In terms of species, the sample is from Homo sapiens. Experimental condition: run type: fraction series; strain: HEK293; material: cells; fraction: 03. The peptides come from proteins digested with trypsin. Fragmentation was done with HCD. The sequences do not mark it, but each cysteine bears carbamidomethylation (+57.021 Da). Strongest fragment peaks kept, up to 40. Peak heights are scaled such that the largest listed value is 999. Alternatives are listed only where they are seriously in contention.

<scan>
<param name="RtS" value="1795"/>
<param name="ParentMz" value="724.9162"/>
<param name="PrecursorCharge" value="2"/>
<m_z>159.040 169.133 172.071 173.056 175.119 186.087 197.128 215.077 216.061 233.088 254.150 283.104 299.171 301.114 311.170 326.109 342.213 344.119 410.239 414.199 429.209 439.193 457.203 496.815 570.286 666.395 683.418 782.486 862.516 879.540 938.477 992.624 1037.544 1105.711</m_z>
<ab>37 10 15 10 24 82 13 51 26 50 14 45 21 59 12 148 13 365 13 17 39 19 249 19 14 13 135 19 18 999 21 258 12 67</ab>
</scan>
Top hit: [Carbamyl]-DGQILPVPNVVVR
Posterior probability: 0.99
Mods: carbamylation on the N-terminus; Theoretical neutral mass: 1447.8147 Da; Protein match: Protein RCC2 (RCC2, Q9P258); Position in protein: 321-333
What each peak is: 175.119 -> y1 | 683.418 -> y6 | 342.213 -> y6(2+) | 782.486 -> y7 | 879.540 -> y8 | 992.624 -> y9 | 496.815 -> y9(2+) | 1105.711 -> y10 | 159.040 -> b1 | 216.061 -> b2 | 344.119 -> b3 | 457.203 -> b4 | 570.286 -> b5 | 666.395 -> y6-NH3 | 862.516 -> y8-NH3 | 326.109 -> b3-H2O | 439.193 -> b4-H2O | 429.209 -> a4 | 169.133 -> int PV-CO | 186.087 -> int GQ | 197.128 -> int PV | 299.171 -> int GQI | 311.170 -> int VPN | 410.239 -> int VPNV